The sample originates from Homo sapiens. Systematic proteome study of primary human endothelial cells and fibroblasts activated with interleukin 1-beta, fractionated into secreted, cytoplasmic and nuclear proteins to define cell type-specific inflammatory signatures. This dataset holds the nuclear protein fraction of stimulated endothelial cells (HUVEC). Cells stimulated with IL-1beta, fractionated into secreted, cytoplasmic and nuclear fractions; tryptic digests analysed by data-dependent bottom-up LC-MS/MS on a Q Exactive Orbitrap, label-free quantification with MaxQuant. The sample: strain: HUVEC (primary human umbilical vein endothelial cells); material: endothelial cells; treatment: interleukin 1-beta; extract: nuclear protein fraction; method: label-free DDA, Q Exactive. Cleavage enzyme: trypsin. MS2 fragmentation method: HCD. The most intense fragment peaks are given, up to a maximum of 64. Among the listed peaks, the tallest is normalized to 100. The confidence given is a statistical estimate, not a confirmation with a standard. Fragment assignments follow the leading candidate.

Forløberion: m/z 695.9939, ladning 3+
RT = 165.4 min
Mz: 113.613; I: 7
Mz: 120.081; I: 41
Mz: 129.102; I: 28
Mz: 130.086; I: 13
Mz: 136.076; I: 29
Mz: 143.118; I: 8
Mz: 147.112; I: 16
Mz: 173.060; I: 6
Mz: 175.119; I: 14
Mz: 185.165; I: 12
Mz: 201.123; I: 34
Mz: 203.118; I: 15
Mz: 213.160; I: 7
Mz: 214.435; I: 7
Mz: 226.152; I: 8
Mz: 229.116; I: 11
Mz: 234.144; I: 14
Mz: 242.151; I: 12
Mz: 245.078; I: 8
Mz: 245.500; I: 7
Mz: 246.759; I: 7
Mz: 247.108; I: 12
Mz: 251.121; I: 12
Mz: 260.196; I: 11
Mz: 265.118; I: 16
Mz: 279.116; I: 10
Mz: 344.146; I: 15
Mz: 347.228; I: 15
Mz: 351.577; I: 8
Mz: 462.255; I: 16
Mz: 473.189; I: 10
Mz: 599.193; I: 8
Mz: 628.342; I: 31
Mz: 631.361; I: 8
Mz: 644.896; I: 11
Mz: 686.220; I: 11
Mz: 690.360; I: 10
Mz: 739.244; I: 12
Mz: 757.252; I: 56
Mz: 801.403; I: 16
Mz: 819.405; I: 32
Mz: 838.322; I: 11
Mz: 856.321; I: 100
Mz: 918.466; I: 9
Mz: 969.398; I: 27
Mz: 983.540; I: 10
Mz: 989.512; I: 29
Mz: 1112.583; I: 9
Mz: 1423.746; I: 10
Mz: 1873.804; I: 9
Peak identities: 147.112 y1 | 234.144 y2 | 347.228 y3 | 462.255 y4 | 690.360 y6 | 819.405 y7 | 918.466 y8 | 989.512 y9 | 599.193 b5 | 686.220 b6 | 757.252 b7 | 856.321 b8 | 969.398 b9 | 129.102 y1-H2O | 130.086 y1-NH3 | 801.403 y7-H2O | 739.244 b7-H2O | 838.322 b8-H2O | 185.165 internal VI-CO | 201.123 internal LS | 213.160 internal VI | 229.116 internal VE | 242.151 internal IQ | 245.078 internal ED | 344.146 internal VED | 473.189 internal EDLD
Peptide: N(+0.98)GEC(+57.02)HSAVIQAVEDLDLSK (0.99)
Precursor mass error: -4.1 ppm
Share of listed intensity explained: 64%
Cleavages seen: 13 of 18
Protein: Small subunit processome component 20 homolog (UTP20, O75691)
Residues the ladder does not order: N1-H5, D14-L15